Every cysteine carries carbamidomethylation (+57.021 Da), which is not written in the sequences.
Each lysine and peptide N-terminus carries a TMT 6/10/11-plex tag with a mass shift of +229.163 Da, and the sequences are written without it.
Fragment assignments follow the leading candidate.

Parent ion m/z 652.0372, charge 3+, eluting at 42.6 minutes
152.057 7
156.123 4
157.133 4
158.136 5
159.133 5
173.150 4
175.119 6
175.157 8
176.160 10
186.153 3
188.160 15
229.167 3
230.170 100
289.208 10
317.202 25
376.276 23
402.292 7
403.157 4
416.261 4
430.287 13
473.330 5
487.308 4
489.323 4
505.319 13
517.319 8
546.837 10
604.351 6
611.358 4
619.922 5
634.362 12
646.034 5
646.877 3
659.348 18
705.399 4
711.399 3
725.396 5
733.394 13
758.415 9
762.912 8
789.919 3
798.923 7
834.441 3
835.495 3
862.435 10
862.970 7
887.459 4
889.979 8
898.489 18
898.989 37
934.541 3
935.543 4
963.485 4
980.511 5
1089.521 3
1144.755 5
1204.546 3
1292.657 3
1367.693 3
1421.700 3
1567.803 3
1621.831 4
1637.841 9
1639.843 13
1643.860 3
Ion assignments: y1 = 376.276 | y2 = 505.319 | y3 = 634.362 | y5++ = 546.837 | y6++ = 611.358 | y9++ = 762.912 | b1 = 317.202 | b2 = 430.287 | b3 = 517.319 | b4 = 604.351 | b5 = 733.394 | b6 = 862.435 | b7 = 963.485 | b9++ = 725.396 | b10++ = 789.919 | y2-H2O = 487.308 | a1 = 289.208 | a2 = 402.292 | a3 = 489.323 | a5 = 705.399 | a6 = 834.441 | parent-H2O+++ = 646.034 | tag ion = 230.170
First choice: SLSSEETKEEK [99%]
Mods: only the fixed ones; Mass error: +1.2 ppm; Explained intensity: 52%; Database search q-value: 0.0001; Measured neutral mass: 1953.090 Da; Residues whose order the peaks leave open: none

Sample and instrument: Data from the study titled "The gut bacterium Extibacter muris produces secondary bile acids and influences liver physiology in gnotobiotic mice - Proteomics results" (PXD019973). Sampled organism(s): Mus musculus. Sample conditions: material: liver. Proteins were digested with trypsin. The instrument was Q Exactive HF.